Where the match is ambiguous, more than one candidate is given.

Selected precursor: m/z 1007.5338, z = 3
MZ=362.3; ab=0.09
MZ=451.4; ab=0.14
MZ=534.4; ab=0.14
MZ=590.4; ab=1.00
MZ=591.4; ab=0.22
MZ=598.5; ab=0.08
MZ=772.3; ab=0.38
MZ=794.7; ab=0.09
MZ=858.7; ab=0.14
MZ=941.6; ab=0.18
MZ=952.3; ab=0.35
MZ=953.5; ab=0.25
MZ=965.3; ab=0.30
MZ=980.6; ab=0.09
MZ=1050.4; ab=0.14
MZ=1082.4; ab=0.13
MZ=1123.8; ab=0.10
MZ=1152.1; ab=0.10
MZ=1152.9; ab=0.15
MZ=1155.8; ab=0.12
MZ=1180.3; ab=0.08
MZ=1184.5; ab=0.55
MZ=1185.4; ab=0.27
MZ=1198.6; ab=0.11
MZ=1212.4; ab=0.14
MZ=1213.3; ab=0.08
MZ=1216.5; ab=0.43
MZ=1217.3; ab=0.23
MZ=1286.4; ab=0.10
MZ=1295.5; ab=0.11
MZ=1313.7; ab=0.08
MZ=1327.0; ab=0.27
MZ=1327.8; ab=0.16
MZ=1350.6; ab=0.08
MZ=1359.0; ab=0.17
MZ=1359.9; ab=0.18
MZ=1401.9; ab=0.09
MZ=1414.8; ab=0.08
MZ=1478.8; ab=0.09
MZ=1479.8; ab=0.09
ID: (itraq8)-GLDPERIIGATDSSGELM(ox)FLM(ox)K(itraq8) (confidence 90%)
Modifications: an iTRAQ 8-plex tag on the N-terminus, oxidation on M18, oxidation on M21 and an iTRAQ 8-plex tag on K22 | Calculated monoisotopic mass: 3019.5820 Da | Error: -0.8 ppm | Bonds covered: 9 of 21 | Neutral mass: 3019.580 Da | Order taken from the database: L2-D3, P4-A10, T11-D12, S13-E16, L17-M18
Matched peaks:
ion	m/z
b1	362.3
y1	451.4
b3	590.4
b3 M+1	591.4
y2	598.5
b12^2+	772.3
y4	858.7
b16^2+	952.3
b18^2+	1082.4
b19^2+	1155.8
b20^2+	1212.4
y19^2+	1216.5
b10	1327.0
b10 M+1	1327.8
y10	1478.8
y10 M+1	1479.8

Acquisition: The sample under study is from Rattus rattus. Digest: trypsin. How were the spectra acquired? On LTQ Orbitrap Velos, using CID. Fragment m/z values are accurate only to about 0.5.